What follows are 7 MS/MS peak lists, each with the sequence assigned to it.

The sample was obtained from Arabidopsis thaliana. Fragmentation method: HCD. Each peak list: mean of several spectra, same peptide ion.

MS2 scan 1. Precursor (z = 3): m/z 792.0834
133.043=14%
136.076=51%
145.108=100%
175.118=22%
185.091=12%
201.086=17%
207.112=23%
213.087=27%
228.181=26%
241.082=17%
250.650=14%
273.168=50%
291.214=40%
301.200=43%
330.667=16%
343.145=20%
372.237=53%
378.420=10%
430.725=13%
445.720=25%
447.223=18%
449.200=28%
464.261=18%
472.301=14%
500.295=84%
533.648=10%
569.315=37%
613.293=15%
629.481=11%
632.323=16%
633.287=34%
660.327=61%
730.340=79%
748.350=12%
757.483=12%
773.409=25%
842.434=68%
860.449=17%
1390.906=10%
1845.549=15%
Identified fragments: {"145.11": "cleaved tag", "500.30": "b3", "730.34": "y7-H2O", "842.43": "b6-H2O", "660.33": "b4", "372.24": "b2", "136.08": "imm Y", "273.17": "b1", "633.29": "y6-H2O", "449.20": "y4-H2O", "773.41": "b5", "860.45": "b6", "201.09": "y2-H2O", "632.32": "a4", "133.04": "imm C(cam)", "472.30": "a3", "748.35": "y7", "185.09": "internal-PS"}
Proposed peptides:
1. (itraq4)-QVQC(cam)ISFIAYK(itraq4)PPSFTEA, highly likely, 90%

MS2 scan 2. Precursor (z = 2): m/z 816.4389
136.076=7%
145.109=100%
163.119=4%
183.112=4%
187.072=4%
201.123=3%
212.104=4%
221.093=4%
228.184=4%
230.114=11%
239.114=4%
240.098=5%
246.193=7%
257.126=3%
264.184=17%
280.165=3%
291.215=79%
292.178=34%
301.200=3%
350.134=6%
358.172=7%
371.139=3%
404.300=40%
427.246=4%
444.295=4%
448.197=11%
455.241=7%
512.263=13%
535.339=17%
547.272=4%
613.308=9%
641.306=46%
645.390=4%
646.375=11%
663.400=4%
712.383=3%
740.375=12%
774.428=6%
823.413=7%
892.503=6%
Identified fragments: {"145.11": "cleaved tag", "291.22": "y1", "641.31": "b4", "404.30": "y2", "292.18": "b1", "535.34": "y3", "264.18": "a1", "512.26": "b3", "740.38": "b5", "646.38": "y4-NH3", "230.11": "internal-TQ", "613.31": "a4", "136.08": "imm Y", "358.17": "internal-TQQ", "455.24": "b2", "823.41": "b6-H2O", "350.13": "internal-YGE", "774.43": "y5-NH3", "892.50": "y6", "221.09": "internal-YG", "427.25": "a2", "663.40": "y4", "187.07": "internal-GE", "183.11": "internal-VT-H2O", "645.39": "y4-H2O", "212.10": "internal-TQ-H2O", "257.13": "internal-QQ", "712.38": "a5", "201.12": "internal-VT"}
Proposed peptides:
1. (itraq4)-FYGEVTQQMLK(itraq4), almost certain, 99%

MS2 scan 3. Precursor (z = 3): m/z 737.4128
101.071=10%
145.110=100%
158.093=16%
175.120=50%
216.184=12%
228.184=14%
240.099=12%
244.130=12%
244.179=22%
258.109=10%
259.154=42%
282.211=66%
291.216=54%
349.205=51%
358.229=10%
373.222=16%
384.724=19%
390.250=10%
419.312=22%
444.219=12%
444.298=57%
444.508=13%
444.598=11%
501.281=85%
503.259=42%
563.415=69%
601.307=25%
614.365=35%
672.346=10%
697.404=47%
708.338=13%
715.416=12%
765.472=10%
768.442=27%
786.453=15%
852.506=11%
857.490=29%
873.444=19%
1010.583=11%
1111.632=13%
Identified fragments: {"145.11": "cleaved tag", "501.28": "b3", "563.42": "y2", "282.21": "y2²⁺", "291.22": "y1", "697.40": "b5-H2O", "614.37": "b4", "857.49": "b7", "768.44": "b6-H2O", "244.18": "b1", "373.22": "b2", "786.45": "b6", "1111.63": "y8", "715.42": "b5", "216.18": "a1", "244.13": "internal-TAA", "240.10": "internal-EQ-H2O", "852.51": "y5", "1010.58": "y7", "258.11": "internal-EQ", "765.47": "y4", "101.07": "imm Q"}
Proposed peptides:
1. (itraq4)-VEQITAALQ(deam)TGTSSDK(itraq4)K(itraq4), almost certain, 99%

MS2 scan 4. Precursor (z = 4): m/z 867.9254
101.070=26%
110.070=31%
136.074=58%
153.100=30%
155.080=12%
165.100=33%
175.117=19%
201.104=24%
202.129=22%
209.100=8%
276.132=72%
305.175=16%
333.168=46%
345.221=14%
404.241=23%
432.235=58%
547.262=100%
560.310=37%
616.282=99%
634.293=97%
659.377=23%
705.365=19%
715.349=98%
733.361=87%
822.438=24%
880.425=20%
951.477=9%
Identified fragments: {"547.26": "b4", "616.28": "b5-H2O", "715.35": "b6-H2O", "634.29": "b5", "733.36": "b6", "276.13": "internal-FQ", "136.07": "imm Y", "432.24": "b3", "333.17": "b2", "560.31": "y5", "110.07": "imm H", "101.07": "imm Q", "822.44": "y7", "659.38": "y6", "404.24": "a3", "202.13": "b1", "880.43": "b7", "705.37": "a6", "175.12": "y1", "305.18": "a2", "345.22": "y3", "951.48": "y8", "209.10": "internal-HA"}
Proposed peptides:
1. (itraq4)-GMVDSVFQAPMGTGTHHAVLSSYEYVSQGLR, highly likely, 90%

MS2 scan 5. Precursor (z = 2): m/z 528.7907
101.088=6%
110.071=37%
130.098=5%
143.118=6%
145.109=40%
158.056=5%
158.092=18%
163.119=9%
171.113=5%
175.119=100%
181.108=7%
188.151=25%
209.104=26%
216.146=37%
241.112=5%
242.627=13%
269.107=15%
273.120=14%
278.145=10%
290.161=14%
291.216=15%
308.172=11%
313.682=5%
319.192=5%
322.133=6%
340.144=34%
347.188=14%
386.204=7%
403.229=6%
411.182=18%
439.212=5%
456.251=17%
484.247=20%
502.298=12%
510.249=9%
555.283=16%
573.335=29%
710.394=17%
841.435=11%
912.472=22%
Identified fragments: {"175.12": "y1", "145.11": "cleaved tag", "110.07": "imm H", "216.15": "b1", "340.14": "internal-MHA", "573.34": "y5", "209.10": "internal-HA", "188.15": "a1", "484.25": "b3", "158.09": "y1-NH3", "710.39": "y6", "456.25": "a3", "555.28": "b4", "269.11": "internal-MH", "347.19": "b2", "273.12": "y2-NH3", "502.30": "y4", "841.44": "y7", "308.17": "internal-HAV", "278.15": "b4²⁺", "386.20": "y3-NH3", "181.11": "internal-HA-CO", "403.23": "y3", "143.12": "internal-AV-CO", "439.21": "internal-MHAV", "241.11": "internal-MH-CO", "319.19": "a2", "171.11": "internal-AV"}
Proposed peptides:
1. (itraq4)-AMHAVIDR, almost certain, 99%

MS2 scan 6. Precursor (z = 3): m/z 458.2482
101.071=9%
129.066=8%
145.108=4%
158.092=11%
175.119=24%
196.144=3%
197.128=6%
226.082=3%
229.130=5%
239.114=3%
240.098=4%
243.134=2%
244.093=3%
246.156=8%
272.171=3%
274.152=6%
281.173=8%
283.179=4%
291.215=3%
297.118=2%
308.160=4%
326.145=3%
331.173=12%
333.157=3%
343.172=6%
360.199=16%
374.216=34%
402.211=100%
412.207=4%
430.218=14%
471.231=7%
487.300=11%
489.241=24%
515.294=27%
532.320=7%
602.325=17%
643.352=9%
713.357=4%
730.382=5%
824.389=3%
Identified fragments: {"402.21": "b3", "374.22": "a3", "515.29": "b4", "175.12": "y1", "489.24": "y4", "602.33": "y5", "360.20": "y3", "331.17": "b2", "487.30": "a4", "158.09": "y1-NH3", "101.07": "imm Q", "643.35": "b5", "246.16": "y2", "129.07": "internal-GA", "471.23": "y4-H2O", "274.15": "b1", "343.17": "y3-NH3", "730.38": "y6", "229.13": "y2-NH3", "713.36": "y6-NH3", "145.11": "cleaved tag", "226.08": "internal-EN-H2O", "244.09": "internal-EN", "243.13": "internal-LE"}
Proposed peptides:
1. (itraq4)-EGAIQQLENAR, almost certain, 99%

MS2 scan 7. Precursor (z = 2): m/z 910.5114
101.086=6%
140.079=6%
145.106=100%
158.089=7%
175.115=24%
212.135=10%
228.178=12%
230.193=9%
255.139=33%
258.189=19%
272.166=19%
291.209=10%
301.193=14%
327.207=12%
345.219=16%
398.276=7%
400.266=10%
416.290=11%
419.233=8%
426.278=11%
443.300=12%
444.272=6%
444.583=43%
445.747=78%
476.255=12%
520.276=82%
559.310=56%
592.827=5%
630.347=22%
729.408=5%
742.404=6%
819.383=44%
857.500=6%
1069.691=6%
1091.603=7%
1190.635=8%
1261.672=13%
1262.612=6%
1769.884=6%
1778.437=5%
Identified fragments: {"145.11": "cleaved tag", "520.28": "y4", "559.31": "b4", "819.38": "y7", "255.14": "y2-NH3", "175.12": "y1", "630.35": "b5", "272.17": "y2", "258.19": "b1", "345.22": "b2", "1261.67": "y10", "443.30": "internal-AVK(itraq4)", "327.21": "b2-H2O", "426.28": "b3-H2O", "416.29": "a3", "230.19": "a1", "419.23": "y3", "1190.64": "y9", "158.09": "y1-NH3", "729.41": "b6"}
Proposed peptides:
1. (itraq4)-ISVDAVK(itraq4)PSDTFPR, almost certain, 99%